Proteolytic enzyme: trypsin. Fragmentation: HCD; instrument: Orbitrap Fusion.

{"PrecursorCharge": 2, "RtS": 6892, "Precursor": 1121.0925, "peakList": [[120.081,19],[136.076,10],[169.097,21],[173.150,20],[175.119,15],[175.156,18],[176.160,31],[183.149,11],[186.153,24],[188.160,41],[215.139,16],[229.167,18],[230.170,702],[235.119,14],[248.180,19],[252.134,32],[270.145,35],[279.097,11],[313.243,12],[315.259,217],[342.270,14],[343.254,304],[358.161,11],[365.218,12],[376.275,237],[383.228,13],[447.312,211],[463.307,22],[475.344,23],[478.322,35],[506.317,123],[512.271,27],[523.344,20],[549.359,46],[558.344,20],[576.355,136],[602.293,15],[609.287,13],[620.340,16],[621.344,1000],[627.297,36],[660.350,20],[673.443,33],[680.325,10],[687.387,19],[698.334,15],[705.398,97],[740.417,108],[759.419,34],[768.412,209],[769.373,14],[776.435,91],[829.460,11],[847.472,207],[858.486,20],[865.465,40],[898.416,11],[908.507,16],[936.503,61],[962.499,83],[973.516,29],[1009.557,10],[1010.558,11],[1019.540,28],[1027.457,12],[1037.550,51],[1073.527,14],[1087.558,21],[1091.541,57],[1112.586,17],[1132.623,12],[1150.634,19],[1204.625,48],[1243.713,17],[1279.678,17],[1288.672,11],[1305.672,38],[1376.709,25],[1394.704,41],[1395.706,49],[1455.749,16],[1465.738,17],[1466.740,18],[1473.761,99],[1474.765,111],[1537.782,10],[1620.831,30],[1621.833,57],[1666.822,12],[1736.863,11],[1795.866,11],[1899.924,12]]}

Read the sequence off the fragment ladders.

For precursor m/z 1121.0925 and charge 2+: neutral mass 2240.170 Da.

y ladder as read from the C-terminus, with water plus a proton (19.018) as the base:
y1 376.275: +357.257 = K(+229.16)
y2 447.312: +71.037 = A
y3 576.355: +129.043 = E
y4 705.398: +129.043 = E
y5 776.435: +71.037 = A
y6 847.472: +71.037 = A
y7 962.499: +115.027 = D
y8 1091.541: +129.042 = E
y9 1204.625: +113.084 = L/I
y10 1305.672: +101.047 = T
y11 1376.709: +71.037 = A
y12 1473.761: +97.052 = P
y13 1620.831: +147.070 = F
The last y ion falls 620.35 short of MH+, which corresponds to a gap that this step does not resolve

The b-ion series, read from the N-terminus, with a start of 1.007 (one proton):
b1 343.254: +342.247 = L/I with the terminal +229.16
b2 506.317: +163.063 = Y
b3 621.344: +115.027 = D
b4 768.412: +147.068 = F
b5 865.465: +97.053 = P
b6 936.503: +71.038 = A
b7 1037.550: +101.047 = T
b8 1150.634: +113.084 = L/I
b9 1279.678: +129.044 = E
b10 1394.704: +115.026 = D
b11 1465.738: +71.034 = A

The matching sequence is (tmt)-IYDFPATLEDAAEEAK(tmt), which has a calculated mass of 2240.162 Da. The mass differences alone cannot distinguish L from I.

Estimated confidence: firm
Fragment annotation:
- 376.275: y1
- 447.312: y2
- 576.355: y3
- 705.398: y4
- 776.435: y5
- 847.472: y6
- 962.499: y7
- 1091.541: y8
- 1204.625: y9
- 1305.672: y10
- 1376.709: y11
- 1473.761: y12
- 1620.831: y13
- 343.254: b1
- 506.317: b2
- 621.344: b3
- 768.412: b4
- 865.465: b5
- 936.503: b6
- 1037.550: b7
- 1150.634: b8
- 1279.678: b9
- 1394.704: b10
- 1465.738: b11
- 558.344: y3-18
- 687.387: y4-18
- 829.460: y6-18
- 1073.527: y8-18
- 1455.749: y12-18
- 1019.540: b7-18
- 1132.623: b8-18
- 315.259: a1
- 478.322: a2
- 740.417: a4
- 908.507: a6
- 1009.557: a7
- 169.097: int(PA)
- 215.139: int(TL)
- 252.134: int(PAT-18)
- 270.145: int(PAT)
- 279.097: int(YD)
- 358.161: int(LED)
- 383.228: int(PATL)
- 512.271: int(PATLE)
- 627.297: int(PATLED)
- 120.081: immonium F
- 136.076: immonium Y
- 230.170: intact tag
- 1010.558: a7+i
- 1395.706: b10+i
- 1466.740: b11+i
- 1474.765: y12+i
- 1621.833: y13+i